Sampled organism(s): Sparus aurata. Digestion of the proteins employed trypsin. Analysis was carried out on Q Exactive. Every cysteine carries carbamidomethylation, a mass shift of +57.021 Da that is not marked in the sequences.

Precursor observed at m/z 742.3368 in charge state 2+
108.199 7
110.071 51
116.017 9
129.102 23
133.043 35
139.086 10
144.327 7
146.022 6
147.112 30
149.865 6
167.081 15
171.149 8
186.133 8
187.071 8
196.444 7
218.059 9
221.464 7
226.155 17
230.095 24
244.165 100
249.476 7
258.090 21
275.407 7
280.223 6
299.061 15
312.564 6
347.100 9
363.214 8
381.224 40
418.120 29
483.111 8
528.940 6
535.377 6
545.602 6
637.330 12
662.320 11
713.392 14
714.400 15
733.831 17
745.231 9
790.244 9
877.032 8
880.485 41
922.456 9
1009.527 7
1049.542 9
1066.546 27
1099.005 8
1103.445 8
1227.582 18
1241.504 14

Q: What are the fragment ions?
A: 147.112: y1 +K, 244.165: y2 +P, 381.224: y3 +H, 880.485: y8, 1009.527: y9 +E, 1066.546: y10 +G, 662.320: y12^2 +PC, 258.090: b2 +CP, 418.120: b3 +C, 790.244: b7, 1103.445: b10 +TLV, 129.102: y1-H2O, 226.155: y2-H2O, 363.214: y3-H2O, 133.043: a1, 230.095: a2, 187.071: int GE, 218.059: int CG, 347.100: int CGE, 110.071: imm. H

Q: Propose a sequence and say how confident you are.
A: CPCGEGETLVHPK
Match confidence: near certain
Other possibilities: n/a

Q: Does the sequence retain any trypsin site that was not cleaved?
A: Missed cleavages: none.

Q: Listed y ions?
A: y1, y2, y3, y8, y9, y10 and y12.

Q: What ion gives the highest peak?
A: The peak at m/z 244.165 is the ion y2, which here means the last 2 residues (PK), charge 1+.